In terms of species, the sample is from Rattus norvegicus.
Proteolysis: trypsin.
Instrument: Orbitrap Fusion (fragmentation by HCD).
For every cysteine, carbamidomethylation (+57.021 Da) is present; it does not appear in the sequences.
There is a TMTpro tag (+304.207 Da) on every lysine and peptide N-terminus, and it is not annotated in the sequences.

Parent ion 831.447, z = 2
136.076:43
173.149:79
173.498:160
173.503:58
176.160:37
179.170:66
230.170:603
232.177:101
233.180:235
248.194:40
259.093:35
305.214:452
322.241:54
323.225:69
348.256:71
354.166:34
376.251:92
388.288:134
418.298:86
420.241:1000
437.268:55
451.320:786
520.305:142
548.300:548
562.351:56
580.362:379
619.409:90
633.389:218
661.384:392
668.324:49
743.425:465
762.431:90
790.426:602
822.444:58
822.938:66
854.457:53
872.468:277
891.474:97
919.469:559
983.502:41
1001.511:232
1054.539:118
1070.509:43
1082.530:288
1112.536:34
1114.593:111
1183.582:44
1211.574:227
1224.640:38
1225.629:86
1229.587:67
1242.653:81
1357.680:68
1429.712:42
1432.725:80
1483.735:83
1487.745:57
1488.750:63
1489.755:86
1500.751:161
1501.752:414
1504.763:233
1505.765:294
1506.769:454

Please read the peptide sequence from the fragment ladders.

Neutral mass 1660.879 Da (precursor m/z 831.447, 2+).

y-ion series, C-terminus onward, starting at 19.018 (water plus a proton):
y1 451.320: +432.302 = K(+304.21)
y2 580.362: +129.042 = E
y3 743.425: +163.063 = Y
y4 872.468: +129.043 = E
y5 1001.511: +129.043 = E
y6 1114.593: +113.082 = L/I
y7 1242.653: +128.060 = Q
The last y ion falls 419.23 short of MH+, which corresponds to D with the terminal +304.21

b series | from N-terminus | start H+ (1.007):
b1 420.241: +419.234 = D with the terminal +304.21
b2 548.300: +128.059 = Q
b3 661.384: +113.084 = L/I
b4 790.426: +129.042 = E
b5 919.469: +129.043 = E
b6 1082.530: +163.061 = Y
b7 1211.574: +129.044 = E
Beyond the last b ion, up to the whole peptide (MH+, less water): 432.30 = K(+304.21)

Peptide matched to the spectrum: DQLEEYEK, computed mass 1660.881 Da. Telling L from I takes more than these masses.

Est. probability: 0.99
Annotated peaks:
451.320 → y1
580.362 → y2
743.425 → y3
872.468 → y4
1001.511 → y5
1114.593 → y6
1242.653 → y7
420.241 → b1
548.300 → b2
661.384 → b3
790.426 → b4
919.469 → b5
1082.530 → b6
1211.574 → b7
562.351 → y2-H2O
854.457 → y4-H2O
983.502 → y5-H2O
1224.640 → y7-H2O
1225.629 → y7-NH3
520.305 → a2
633.389 → a3
762.431 → a4
891.474 → a5
1054.539 → a6
1183.582 → a7
822.444 → precursor-H2O++
822.938 → precursor-NH3++
259.093 → int(EE)
136.076 → Imm-Y
305.214 → tag ion